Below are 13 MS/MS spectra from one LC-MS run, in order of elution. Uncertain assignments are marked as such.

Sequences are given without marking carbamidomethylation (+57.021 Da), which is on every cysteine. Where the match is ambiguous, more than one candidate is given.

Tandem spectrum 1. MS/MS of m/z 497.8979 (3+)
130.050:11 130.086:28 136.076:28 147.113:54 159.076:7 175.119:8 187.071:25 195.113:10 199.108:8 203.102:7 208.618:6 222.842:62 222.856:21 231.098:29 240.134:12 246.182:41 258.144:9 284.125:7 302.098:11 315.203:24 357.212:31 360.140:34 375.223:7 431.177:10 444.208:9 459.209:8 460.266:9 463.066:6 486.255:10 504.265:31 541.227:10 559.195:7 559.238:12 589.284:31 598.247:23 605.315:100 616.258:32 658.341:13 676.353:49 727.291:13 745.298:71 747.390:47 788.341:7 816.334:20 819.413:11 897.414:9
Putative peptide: KEGEDGEAATEEVK (99%)
Chemical formula: C60H98N16O28 | Order taken from the database: K1-E2, G3-E4
Identified fragments: 605.315 -> y5, 745.298 -> b7, 147.113 -> y1, 676.353 -> y6, 747.390 -> y7, 246.182 -> y2, 360.140 -> TEE internal, 616.258 -> b6, 357.212 -> y3-H2O, 504.265 -> y4, 231.098 -> TE internal, 130.086 -> y1-NH3, 187.071 -> EG internal, 598.247 -> b6-H2O, 816.334 -> b8, 658.341 -> y6-H2O, 727.291 -> b7-H2O, 240.134 -> b2-H2O, 559.238 -> b5, 302.098 -> GED internal, 486.255 -> y4-H2O, 541.227 -> b5-H2O, 431.177 -> ATEE internal, 444.208 -> b4, 258.144 -> b2, 459.209 -> TEEV internal, 375.223 -> y3, 788.341 -> a8, 203.102 -> TE-CO internal, 159.076 -> EG-CO internal

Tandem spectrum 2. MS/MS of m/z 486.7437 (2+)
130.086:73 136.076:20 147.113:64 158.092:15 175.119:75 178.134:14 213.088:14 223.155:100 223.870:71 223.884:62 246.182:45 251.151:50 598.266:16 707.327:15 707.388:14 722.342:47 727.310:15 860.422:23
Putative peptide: HLMESEVK (80%) or something unlisted (20%)
Identified fragments: 223.155 -> a2, 130.086 -> y1-NH3, 147.113 -> y1, 251.151 -> b2, 722.342 -> y6, 246.182 -> y2, 598.266 -> b5, 727.310 -> b6

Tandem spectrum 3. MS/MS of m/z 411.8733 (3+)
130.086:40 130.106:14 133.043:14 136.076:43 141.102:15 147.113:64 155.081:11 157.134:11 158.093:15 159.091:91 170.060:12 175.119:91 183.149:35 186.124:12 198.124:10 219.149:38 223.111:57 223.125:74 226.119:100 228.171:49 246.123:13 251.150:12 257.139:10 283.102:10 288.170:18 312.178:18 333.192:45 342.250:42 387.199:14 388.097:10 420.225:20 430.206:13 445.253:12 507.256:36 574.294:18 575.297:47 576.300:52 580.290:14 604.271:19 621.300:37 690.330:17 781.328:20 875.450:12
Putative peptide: no confident match

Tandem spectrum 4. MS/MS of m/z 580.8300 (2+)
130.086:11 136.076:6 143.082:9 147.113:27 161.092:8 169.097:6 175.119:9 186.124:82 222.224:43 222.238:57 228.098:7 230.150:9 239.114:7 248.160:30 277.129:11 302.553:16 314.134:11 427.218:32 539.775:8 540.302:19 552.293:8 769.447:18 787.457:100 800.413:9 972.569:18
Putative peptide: STGKPSEILTK (95%)
Chemical formula: C50H89N13O18 | Order taken from the database: S1-T2, G3-K4, P5-I8
Identified fragments: 787.457 -> y7, 186.124 -> GK internal, 427.218 -> PSEI internal, 248.160 -> y2, 147.113 -> y1, 540.302 -> PSEIL internal, 972.569 -> y9, 769.447 -> y7-H2O, 314.134 -> PSE internal, 130.086 -> y1-NH3, 800.413 -> b8, 230.150 -> y2-H2O, 161.092 -> a2, 228.098 -> b3-H2O

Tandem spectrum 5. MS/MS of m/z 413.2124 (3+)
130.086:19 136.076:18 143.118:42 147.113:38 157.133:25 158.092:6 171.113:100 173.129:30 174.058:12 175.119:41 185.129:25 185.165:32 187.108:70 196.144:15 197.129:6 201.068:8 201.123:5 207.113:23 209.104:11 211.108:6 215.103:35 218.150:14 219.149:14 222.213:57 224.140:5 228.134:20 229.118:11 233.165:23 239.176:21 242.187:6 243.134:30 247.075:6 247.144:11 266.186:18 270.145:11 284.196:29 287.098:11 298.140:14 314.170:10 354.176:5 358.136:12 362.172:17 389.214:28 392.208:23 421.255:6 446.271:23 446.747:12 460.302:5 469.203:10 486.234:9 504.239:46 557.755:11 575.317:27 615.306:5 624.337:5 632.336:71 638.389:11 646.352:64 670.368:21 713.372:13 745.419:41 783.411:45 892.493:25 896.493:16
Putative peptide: MDVFIKDGNAK (99%)
Chemical formula: C54H88N14O17S | Order taken from the database: M1-D2, G8-N9
Identified fragments: 632.336 -> y6, 504.239 -> y5, 745.419 -> y7, 147.113 -> y1, 389.214 -> y4, 892.493 -> y8, 130.086 -> y1-NH3, 362.172 -> DVF internal, 218.150 -> y2, 446.747 -> y8++, 358.136 -> DGNA internal, 287.098 -> DGN internal, 486.234 -> y5-H2O, 247.075 -> b2, 201.123 -> y2-NH3, 615.306 -> y6-NH3

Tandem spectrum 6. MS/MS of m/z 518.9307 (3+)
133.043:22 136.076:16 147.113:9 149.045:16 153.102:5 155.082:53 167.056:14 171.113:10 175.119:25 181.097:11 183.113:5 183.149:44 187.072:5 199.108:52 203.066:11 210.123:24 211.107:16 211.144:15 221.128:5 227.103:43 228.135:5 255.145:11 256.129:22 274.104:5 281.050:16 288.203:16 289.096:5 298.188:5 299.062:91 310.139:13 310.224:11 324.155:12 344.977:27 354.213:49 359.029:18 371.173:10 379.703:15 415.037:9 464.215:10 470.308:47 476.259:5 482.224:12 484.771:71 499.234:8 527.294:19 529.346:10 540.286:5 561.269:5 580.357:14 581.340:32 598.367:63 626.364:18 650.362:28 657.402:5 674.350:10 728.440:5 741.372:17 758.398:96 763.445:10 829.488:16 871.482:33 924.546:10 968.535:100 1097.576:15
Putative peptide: no confident match

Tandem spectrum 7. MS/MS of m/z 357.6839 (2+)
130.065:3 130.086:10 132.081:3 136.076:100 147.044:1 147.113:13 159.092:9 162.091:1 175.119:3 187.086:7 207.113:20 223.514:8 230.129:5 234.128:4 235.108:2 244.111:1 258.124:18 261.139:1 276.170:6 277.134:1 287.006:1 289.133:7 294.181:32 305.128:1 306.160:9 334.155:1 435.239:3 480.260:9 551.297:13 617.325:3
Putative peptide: no peptide assigned

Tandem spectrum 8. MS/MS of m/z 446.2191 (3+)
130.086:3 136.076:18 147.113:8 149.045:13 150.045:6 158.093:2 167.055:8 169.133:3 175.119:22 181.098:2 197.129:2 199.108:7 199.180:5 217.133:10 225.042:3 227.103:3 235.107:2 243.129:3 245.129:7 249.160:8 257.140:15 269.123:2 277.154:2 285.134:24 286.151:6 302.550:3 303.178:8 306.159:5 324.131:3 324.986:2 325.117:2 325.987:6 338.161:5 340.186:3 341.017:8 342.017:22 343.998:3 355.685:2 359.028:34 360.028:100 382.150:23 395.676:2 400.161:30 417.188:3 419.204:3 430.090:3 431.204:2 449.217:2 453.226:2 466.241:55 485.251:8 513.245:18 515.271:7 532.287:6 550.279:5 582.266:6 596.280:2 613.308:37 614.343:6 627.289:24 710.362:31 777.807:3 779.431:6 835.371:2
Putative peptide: unknown

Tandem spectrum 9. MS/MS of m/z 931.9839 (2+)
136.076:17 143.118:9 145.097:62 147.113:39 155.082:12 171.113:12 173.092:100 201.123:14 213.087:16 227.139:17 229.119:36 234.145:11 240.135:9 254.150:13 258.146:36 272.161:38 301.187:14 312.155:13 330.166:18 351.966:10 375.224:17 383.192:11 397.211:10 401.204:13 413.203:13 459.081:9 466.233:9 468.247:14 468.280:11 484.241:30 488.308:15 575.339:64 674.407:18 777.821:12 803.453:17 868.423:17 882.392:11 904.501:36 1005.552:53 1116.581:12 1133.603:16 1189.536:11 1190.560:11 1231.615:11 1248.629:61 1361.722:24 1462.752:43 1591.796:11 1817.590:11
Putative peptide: none found

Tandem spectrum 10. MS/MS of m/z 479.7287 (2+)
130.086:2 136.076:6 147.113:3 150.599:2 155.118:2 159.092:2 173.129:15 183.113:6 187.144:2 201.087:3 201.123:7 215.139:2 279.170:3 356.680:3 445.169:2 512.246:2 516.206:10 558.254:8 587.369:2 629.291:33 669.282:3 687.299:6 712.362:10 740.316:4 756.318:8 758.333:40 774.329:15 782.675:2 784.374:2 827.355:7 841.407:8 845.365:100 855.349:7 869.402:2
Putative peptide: unidentified

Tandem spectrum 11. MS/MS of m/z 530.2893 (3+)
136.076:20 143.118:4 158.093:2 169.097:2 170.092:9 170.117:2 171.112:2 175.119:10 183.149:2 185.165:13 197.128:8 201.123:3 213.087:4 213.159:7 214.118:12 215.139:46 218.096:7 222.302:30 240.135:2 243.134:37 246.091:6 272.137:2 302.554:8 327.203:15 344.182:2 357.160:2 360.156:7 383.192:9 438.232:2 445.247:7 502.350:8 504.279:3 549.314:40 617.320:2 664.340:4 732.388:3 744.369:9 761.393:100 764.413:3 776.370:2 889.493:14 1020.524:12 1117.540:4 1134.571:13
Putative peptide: LELVNMKPDFLNR (99%)
Chemical formula: C71H117N19O20S | Order taken from the database: L1-E2, F10-N12
Identified fragments: 761.393 -> y6, 215.139 -> a2, 549.314 -> y4, 243.134 -> b2, 327.203 -> LVN internal, 889.493 -> y7, 185.165 -> LV-CO internal, 1134.571 -> y9, 214.118 -> VN internal, 1020.524 -> y8, 175.119 -> y1, 744.369 -> y6-NH3, 218.096 -> NM-CO internal, 445.247 -> y7++, 213.159 -> LV internal, 360.156 -> PDF internal, 246.091 -> NM internal, 664.340 -> y5, 1117.540 -> y9-NH3, 213.087 -> PD internal, 617.320 -> y10++, 272.137 -> y2-NH3, 158.093 -> y1-NH3

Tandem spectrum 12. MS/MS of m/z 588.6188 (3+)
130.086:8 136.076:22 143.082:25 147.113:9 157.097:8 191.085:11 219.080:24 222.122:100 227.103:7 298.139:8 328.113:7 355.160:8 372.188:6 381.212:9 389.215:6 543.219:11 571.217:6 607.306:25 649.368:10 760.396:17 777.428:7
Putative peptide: SMVPDDGWVQFLNQK (90%)
Chemical formula: C79H118N20O24S | Order taken from the database: S1-M2, V3-V9, F11-L12, N13-Q14
Identified fragments: 219.080 -> b2, 760.396 -> y6-NH3, 191.085 -> a2, 649.368 -> y5, 147.113 -> y1, 130.086 -> y1-NH3, 777.428 -> y6, 328.113 -> PDD internal, 372.188 -> y3-NH3, 389.215 -> y3, 571.217 -> PDDGW internal

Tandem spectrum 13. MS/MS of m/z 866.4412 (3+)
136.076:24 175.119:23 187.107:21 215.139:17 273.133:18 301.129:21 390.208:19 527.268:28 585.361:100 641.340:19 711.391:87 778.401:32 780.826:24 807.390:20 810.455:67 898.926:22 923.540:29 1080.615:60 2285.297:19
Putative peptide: DVLGEQHIEQYFSQIVALHGSAR (90%)
Chemical formula: C115H177N33O36 | Order taken from the database: D1-Q14, A17-L18, G20-A22
Identified fragments: 711.391 -> y7, 810.455 -> y8, 923.540 -> y9, 527.268 -> y5, 136.076 -> immonium Y, 175.119 -> y1, 187.107 -> a2, 390.208 -> y4

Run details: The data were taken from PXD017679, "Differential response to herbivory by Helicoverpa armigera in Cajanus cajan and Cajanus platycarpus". Sample source (organism): Cajanus cajan. The proteins had been digested by trypsin. Spectra were acquired on Q Exactive HF.